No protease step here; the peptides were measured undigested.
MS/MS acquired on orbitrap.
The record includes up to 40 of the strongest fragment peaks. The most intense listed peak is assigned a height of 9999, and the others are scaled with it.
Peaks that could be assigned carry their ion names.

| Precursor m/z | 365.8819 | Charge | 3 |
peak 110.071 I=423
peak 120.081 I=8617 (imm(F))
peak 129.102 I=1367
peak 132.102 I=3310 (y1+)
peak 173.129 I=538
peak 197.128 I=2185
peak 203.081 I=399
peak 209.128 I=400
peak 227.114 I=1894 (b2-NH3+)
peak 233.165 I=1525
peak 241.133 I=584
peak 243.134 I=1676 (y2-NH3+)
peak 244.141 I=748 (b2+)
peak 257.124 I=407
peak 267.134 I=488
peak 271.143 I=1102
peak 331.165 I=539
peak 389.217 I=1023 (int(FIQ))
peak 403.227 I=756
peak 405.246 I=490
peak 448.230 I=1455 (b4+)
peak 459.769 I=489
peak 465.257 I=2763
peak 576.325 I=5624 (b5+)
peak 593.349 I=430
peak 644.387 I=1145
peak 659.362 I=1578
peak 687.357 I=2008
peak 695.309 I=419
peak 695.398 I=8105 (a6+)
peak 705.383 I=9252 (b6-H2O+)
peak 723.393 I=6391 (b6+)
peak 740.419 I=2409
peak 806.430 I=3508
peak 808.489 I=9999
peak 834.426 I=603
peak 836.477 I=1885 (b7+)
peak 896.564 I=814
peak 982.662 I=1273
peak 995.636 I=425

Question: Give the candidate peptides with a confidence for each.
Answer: SRFGKFIQL, 0.99